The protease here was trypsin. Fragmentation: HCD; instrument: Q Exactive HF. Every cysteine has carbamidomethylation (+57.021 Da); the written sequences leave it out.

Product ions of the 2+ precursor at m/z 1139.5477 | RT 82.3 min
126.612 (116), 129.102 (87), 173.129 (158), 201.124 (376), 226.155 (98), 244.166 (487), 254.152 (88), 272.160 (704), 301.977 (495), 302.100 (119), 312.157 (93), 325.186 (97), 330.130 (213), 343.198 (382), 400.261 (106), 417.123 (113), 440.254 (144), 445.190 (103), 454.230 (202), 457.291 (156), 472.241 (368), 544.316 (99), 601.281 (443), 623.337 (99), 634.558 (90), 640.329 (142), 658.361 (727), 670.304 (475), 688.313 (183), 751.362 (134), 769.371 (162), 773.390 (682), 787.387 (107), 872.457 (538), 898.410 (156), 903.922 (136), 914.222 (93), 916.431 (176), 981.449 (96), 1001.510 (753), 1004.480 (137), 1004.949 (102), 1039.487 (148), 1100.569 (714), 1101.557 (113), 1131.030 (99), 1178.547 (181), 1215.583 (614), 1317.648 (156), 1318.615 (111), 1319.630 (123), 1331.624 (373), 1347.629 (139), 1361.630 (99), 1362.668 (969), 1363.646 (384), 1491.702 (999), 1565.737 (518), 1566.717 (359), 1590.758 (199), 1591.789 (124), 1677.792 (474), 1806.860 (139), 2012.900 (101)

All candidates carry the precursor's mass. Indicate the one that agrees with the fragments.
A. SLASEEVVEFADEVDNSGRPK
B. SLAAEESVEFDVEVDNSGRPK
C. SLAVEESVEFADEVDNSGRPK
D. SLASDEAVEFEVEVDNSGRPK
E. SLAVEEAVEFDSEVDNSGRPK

B, i.e. SLAAEESVEFDVEVDNSGRPK. Compare the matched b and y ions: 11 for A, 25 for B, 11 for C, 12 for D and 11 for E.

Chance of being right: 99%
Annotated peaks: 129.102: y1-H2O; 173.129: a2; 201.124: b2; 226.155: y2-H2O; 244.166: y2; 254.152: b3-H2O; 272.160: b3; 325.186: b4-H2O; 330.130: int AEE; 343.198: b4; 400.261: y3; 440.254: y4-NH3; 445.190: int EESV; 454.230: b5-H2O; 457.291: y4; 472.241: b5; 544.316: y5; 601.281: b6; 658.361: y6; 670.304: b7-H2O; 688.313: b7; 769.371: b8-H2O; 773.390: y7; 787.387: b8; 872.457: y8; 898.410: b9-H2O; 903.922: y16(2+); 916.431: b9; 1001.510: y9; 1039.487: y19(2+); 1100.569: y10; 1131.030: parent-NH3(2+); 1215.583: y11; 1362.668: y12; 1491.702: y13; 1590.758: y14; 1677.792: y15; 1806.860: y16